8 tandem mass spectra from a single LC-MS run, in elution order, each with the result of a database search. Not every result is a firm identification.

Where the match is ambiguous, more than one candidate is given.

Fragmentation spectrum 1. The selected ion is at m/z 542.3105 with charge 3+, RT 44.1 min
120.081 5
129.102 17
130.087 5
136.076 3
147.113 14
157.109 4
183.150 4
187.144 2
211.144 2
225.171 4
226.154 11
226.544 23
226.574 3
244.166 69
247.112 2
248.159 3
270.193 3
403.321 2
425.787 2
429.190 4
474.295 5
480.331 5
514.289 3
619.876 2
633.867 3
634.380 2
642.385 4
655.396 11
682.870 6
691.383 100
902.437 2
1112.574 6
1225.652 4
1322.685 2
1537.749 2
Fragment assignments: {"y1+": 147.113, "y2+": 244.166, "b2+": 270.193, "b4+": 480.331, "b8++": 474.295, "b11++": 633.867, "b12++": 691.383, "y1-H2O+": 129.102, "y1-NH3+": 130.087, "y2-H2O+": 226.154, "b12-NH3++": 682.870, "int IP-CO": 183.150, "int IP": 211.144, "imm. F": 120.081}
Plausible peptides:
1. RIPIPVRDFTADPK - strong, 90%
Theoretical neutral mass: 1623.9097 Da
Backbone bonds with an ion: 6 of 13
Neutral mass: 1623.910 Da

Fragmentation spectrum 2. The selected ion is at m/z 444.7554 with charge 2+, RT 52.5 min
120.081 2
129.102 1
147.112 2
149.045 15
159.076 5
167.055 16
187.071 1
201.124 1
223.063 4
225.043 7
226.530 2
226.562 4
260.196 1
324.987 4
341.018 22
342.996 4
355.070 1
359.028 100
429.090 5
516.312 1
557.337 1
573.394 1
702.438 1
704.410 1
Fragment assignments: {"y1+": 147.112, "y2+": 260.196, "y5+": 573.394, "y6+": 702.438, "b2+": 187.071, "y1-H2O+": 129.102, "a2+": 159.076}
Plausible peptides:
1. DAELSLIK - strong, 90%
Theoretical neutral mass: 887.4964 Da
Backbone bonds with an ion: 4 of 7
Neutral mass: 887.496 Da

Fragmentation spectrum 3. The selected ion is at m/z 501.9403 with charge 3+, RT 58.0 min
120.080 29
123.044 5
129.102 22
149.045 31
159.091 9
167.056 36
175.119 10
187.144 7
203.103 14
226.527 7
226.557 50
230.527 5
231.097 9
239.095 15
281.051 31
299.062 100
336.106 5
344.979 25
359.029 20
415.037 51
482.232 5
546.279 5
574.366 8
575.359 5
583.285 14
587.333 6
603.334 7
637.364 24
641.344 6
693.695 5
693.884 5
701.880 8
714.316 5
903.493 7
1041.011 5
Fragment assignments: {"y1+": 175.119, "y4+": 546.279, "y7+": 903.493, "y10++": 637.364, "y11++": 701.880, "b2+": 231.097, "a2+": 203.103, "imm. F": 120.080, "imm. W": 159.091}
Plausible peptides:
1. TETIRPIFWANR - strong, 90%
Theoretical neutral mass: 1502.7994 Da
Backbone bonds with an ion: 5 of 11
Neutral mass: 1502.799 Da

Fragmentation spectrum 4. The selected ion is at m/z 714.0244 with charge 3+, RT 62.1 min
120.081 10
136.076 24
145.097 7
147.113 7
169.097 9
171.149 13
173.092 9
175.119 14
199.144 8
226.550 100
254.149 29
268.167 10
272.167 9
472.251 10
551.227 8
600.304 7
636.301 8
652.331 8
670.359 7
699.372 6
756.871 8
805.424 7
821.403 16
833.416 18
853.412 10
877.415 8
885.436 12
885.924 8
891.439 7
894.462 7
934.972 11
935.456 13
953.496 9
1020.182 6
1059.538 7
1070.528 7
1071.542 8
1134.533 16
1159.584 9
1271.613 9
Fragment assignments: {"y1+": 175.119, "y4+": 551.227, "y7+": 891.439, "y9+": 1134.533, "y10+": 1271.613, "y10++": 636.301, "y14++": 885.436, "y15++": 934.972, "b2+": 173.092, "b3-H2O+": 254.149, "a2+": 145.097}
Plausible peptides:
1. ATVVELQQHGWQVINM(+15.99)DR - strong, 90%
Theoretical neutral mass: 2139.0531 Da
Backbone bonds with an ion: 8 of 17
Neutral mass: 2139.051 Da

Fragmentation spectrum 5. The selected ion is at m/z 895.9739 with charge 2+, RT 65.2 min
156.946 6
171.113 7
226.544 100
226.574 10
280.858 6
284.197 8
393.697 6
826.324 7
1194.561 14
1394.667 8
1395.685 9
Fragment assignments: {"y12+": 1194.561, "y14+": 1394.667, "b2+": 171.113, "b3+": 284.197}
Plausible peptides:
1. VAILTVSDTAAADTSLDK - weak, 60%
2. another sequence or form - weak, 40%
Neutral mass: 1789.933 Da

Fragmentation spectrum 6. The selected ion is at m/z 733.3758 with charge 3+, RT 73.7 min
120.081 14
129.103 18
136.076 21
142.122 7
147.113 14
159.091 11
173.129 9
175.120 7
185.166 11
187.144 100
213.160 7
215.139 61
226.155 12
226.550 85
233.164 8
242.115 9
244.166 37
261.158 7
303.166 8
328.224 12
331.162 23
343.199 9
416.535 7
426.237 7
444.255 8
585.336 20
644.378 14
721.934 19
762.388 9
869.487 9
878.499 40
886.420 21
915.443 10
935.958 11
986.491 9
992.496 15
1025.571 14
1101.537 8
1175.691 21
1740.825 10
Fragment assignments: {"y1+": 147.113, "y2+": 244.166, "y14++": 886.420, "y15++": 935.958, "y16++": 992.496, "b2+": 215.139, "b3+": 328.224, "y1-H2O+": 129.103, "y2-H2O+": 226.155, "a2+": 187.144, "int IV-CO": 185.166, "int IV": 213.160, "imm. Y": 136.076, "imm. W": 159.091}
Plausible peptides:
1. TIIVWTLTRDEDQYGYPK - strong, 90%
Theoretical neutral mass: 2197.1055 Da
Backbone bonds with an ion: 5 of 17
Neutral mass: 2197.106 Da

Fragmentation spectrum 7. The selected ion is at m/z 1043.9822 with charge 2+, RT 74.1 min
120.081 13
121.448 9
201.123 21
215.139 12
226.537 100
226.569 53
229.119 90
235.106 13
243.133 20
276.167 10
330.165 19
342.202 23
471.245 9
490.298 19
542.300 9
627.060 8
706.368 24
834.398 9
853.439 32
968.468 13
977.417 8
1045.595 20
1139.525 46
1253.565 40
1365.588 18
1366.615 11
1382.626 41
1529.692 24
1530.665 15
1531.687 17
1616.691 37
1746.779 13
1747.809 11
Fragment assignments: {"y2+": 276.167, "y4+": 490.298, "y6+": 706.368, "y7+": 853.439, "y8+": 968.468, "y10+": 1139.525, "y11+": 1253.565, "y12+": 1382.626, "y13+": 1529.692, "y14+": 1616.691, "b2+": 229.119, "b3+": 342.202, "b4+": 471.245, "b7+": 834.398, "y12-NH3+": 1365.588, "a2+": 201.123, "int TL": 215.139, "int SF": 235.106, "int EI": 243.133, "int IES": 330.165, "imm. F": 120.081}
Plausible peptides:
1. VEIESFENGNDFSETLTR - very strong, 99%
Theoretical neutral mass: 2085.9491 Da
Backbone bonds with an ion: 12 of 17
Neutral mass: 2085.950 Da

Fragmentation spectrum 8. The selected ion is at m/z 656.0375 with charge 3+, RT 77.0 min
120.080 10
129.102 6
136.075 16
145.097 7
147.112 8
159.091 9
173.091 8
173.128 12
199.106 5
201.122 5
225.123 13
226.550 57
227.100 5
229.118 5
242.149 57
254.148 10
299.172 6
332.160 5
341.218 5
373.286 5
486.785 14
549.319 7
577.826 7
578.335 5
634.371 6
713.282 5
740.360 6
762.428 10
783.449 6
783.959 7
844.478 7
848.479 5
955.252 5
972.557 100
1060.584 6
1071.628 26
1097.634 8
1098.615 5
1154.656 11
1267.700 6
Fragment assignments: {"y7+": 844.478, "y10+": 1097.634, "y10++": 549.319, "y11+": 1154.656, "y11++": 577.826, "y12++": 634.371, "y15++": 783.449, "b2+": 173.091, "b3-H2O+": 254.148, "a2+": 145.097}
Plausible peptides:
1. ATVEGLQLGPGVLDKLAER - strong, 90%
Theoretical neutral mass: 1965.0895 Da
Backbone bonds with an ion: 6 of 18
Neutral mass: 1965.091 Da
Likely also present: IQVPLFQQLAR, 2+, precursor 656.89. Ions: b2+ 242.149, b3+ 341.218, y6+ 762.428, y8+ 972.557, y9+ 1071.628

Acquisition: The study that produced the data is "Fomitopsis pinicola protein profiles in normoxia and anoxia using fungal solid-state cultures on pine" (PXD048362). In terms of species, the sample is from Fomitopsis pinicola. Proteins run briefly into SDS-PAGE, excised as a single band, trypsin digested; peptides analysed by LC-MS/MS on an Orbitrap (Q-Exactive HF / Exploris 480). Digestion: trypsin. Acquisition instrument: Orbitrap Exploris 480.